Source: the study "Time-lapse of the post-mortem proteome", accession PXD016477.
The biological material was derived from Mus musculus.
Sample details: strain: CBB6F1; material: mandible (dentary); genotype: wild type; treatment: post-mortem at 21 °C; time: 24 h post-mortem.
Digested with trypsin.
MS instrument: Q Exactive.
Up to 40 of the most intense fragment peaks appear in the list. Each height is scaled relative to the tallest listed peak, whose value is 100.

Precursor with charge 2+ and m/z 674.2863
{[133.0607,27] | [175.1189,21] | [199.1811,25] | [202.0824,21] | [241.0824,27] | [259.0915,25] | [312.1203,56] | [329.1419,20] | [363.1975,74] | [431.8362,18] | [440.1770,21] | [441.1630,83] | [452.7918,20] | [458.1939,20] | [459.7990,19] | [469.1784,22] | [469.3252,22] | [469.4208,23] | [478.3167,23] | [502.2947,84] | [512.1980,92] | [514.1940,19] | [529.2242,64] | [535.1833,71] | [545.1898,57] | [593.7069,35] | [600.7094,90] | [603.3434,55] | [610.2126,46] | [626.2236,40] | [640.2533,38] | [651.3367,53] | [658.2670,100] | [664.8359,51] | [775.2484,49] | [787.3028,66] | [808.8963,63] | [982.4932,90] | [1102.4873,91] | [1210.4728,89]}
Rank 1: QAEEAEEQSNVN
Conf.: 99%
Modifications: none; Chemical formula: C52H82N16O26; Monoisotopic mass: 1346.5586 Da; Error: -0.4 ppm; Explained intensity: 31%; Bonds covered: 6 of 11; Stretches of unproven order: Q1-E3, Q8-V11
Annotation: 658.27 = b(6); 512.20 = b(5)-NH3; 441.16 = b(4)-NH3; 787.30 = b(7); 529.22 = b(5); 312.12 = b(3)-NH3; 640.25 = b(6)-H2O; 133.06 = y(1); 440.18 = b(4)-H2O; 329.14 = b(3); 458.19 = b(4)